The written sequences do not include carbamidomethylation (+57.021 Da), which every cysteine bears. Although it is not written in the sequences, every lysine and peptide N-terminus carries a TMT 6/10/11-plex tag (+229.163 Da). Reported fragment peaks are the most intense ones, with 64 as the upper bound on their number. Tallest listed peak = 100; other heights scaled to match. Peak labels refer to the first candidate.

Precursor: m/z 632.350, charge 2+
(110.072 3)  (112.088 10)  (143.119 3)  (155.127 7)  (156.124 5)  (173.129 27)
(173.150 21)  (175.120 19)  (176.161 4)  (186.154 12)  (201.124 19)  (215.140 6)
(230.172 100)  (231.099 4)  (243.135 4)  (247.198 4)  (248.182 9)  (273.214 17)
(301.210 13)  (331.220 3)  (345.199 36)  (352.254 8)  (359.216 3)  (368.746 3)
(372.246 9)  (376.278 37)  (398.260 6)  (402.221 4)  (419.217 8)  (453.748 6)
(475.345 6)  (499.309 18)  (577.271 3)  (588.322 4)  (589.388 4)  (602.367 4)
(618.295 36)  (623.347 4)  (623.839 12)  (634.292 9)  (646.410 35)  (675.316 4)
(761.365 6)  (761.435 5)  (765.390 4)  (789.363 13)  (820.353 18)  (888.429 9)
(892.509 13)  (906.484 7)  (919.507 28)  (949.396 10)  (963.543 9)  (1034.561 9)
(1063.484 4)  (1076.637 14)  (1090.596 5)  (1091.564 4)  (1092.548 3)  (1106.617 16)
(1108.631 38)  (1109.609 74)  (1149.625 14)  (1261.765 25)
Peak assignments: tag ion at 230.172 | b1 at 345.199 | y1 at 376.278 | b2 at 402.221 | y2 at 475.345 | y3 at 589.388 | b4 at 618.295 | parent-H2O²⁺ at 623.347 | parent-NH3²⁺ at 623.839 | y4 at 646.410 | b5 at 675.316 | a6 at 761.365 | y5 at 761.435 | b6 at 789.363 | b7 at 888.429 | y7 at 919.507
Assignment: N(+0.98)GTDGNVK [very strong]
Mods: deamidation on N1
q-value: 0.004
Order not shown by the fragments: none

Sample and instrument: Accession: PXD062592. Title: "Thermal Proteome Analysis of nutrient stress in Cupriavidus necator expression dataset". Taxonomy: Cupriavidus necator H16. Conditions of this sample: strain: H16; material: cells. Protein digestion was performed with trypsin. The experiment used Q Exactive as its mass spectrometer. Fragment m/z values are singly charged equivalents where a charge could be assigned, and as recorded otherwise.